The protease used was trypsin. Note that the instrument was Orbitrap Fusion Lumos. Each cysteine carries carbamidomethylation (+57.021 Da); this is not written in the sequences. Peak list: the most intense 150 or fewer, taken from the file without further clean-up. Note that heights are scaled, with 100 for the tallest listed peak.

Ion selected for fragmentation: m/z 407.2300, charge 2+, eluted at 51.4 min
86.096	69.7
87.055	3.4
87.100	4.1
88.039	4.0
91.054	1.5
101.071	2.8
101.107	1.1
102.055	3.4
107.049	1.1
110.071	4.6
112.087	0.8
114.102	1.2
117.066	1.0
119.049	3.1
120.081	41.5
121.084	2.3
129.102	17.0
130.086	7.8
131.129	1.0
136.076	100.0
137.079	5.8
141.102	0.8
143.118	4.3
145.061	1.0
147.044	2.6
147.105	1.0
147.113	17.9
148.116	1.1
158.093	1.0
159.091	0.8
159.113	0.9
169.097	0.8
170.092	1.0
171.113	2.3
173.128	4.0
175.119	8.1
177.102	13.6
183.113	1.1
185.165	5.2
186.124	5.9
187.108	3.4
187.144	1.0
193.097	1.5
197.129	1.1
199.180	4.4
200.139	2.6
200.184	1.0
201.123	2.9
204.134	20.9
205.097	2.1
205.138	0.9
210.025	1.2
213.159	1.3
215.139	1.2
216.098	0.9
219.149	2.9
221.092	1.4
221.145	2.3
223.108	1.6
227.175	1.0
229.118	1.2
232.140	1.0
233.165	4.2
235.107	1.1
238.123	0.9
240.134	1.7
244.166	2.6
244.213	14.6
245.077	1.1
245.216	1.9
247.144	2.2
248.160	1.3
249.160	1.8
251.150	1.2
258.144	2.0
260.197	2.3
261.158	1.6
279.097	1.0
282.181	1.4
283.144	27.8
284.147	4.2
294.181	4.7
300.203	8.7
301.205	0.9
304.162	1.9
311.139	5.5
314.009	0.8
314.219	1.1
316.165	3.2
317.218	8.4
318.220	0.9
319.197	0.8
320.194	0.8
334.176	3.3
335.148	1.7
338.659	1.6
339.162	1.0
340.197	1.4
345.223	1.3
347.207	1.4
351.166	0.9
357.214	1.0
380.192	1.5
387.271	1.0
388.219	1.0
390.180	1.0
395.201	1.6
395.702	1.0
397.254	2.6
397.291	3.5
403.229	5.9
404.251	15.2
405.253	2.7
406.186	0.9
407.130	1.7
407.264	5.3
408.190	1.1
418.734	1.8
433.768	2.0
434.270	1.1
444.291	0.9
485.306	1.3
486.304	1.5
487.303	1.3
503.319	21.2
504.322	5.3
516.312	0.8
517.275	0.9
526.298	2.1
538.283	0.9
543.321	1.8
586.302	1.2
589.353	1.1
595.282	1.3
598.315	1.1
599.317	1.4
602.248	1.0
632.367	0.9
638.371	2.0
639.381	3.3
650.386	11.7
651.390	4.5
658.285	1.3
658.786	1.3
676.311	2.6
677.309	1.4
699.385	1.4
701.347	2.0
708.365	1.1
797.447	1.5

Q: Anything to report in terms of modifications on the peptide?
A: No reportable modification.

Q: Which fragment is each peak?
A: 147.11 (y1 +K), 204.13 (y2 +G), 317.22 (y3 +I), 404.25 (y4 +S), 503.32 (y5 +V), 650.39 (y6 +F), 311.14 (b2 +YF), 129.10 (y1-H2O), 130.09 (y1-NH3), 186.12 (y2-H2O), 187.11 (y2-NH3), 485.31 (y5-H2O), 283.14 (a2), 143.12 (IG-CO internal), 171.11 (IG internal), 173.13 (SI-CO internal), 183.11 (SI-H2O internal), 201.12 (SI internal), 219.15 (FV-CO internal), 240.13 (SIG-H2O internal), 247.14 (FV internal), 258.14 (SIG internal), 316.17 (FVS-H2O internal), 334.18 (FVS internal), 357.21 (VSIG internal), 86.10 (L/I immonium), 101.11 (K immonium), 120.08 (F immonium), 136.08 (Y immonium), 87.10 (L/I immonium iso1), 121.08 (F immonium iso1), 137.08 (Y immonium iso1), 148.12 (y1 iso1), 205.14 (y2 iso1), 284.15 (a2 iso1), 318.22 (y3 iso1), 405.25 (y4 iso1), 504.32 (y5 iso1), 651.39 (y6 iso1)

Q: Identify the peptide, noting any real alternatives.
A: YFVSIGK
P(correct): 0.99
Another precursor seems to contribute: GFYGGTLEHLK [z=3] - 205.10 (b2), 260.20 (y2), 397.25 (y3), 526.30 (y4), 639.38 (y5), 797.45 (y7)